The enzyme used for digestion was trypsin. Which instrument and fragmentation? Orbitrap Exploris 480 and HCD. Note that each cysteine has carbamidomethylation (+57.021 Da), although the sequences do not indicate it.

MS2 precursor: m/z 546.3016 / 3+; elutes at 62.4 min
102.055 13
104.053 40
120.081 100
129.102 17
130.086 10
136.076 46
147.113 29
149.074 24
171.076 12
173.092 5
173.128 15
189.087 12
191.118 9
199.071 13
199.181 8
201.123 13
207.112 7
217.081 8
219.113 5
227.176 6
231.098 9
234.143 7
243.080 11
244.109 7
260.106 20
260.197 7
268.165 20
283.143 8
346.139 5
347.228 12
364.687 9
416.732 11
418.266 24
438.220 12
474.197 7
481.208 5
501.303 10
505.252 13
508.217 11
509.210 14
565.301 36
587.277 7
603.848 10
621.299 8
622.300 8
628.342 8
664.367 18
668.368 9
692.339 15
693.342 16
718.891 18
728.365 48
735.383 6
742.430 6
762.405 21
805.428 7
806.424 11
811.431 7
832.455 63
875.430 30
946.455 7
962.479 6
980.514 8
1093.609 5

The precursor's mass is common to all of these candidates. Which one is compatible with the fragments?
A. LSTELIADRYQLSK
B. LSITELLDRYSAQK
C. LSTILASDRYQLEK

A fits best. How many b and y ions does each candidate match? 10 for A, 6 for B and 5 for C.

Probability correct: 99%
Fragment ions: 102.055 E immonium, 129.102 y1-H2O, 130.086 y1-NH3, 136.076 Y immonium, 147.113 y1, 173.128 a2, 201.123 b2, 234.143 y2, 347.228 y3, 603.848 y10++, 668.368 y11++, 718.891 y12++, 762.405 y13++, 980.514 y8, 1093.609 y9
Probably co-isolated: ESFYM[Oxidation]ASLK, 2+, precursor 546.26. Ions: 217.081 b2, 260.197 y2, 418.266 y4, 565.301 y5, 728.365 y6, 875.430 y7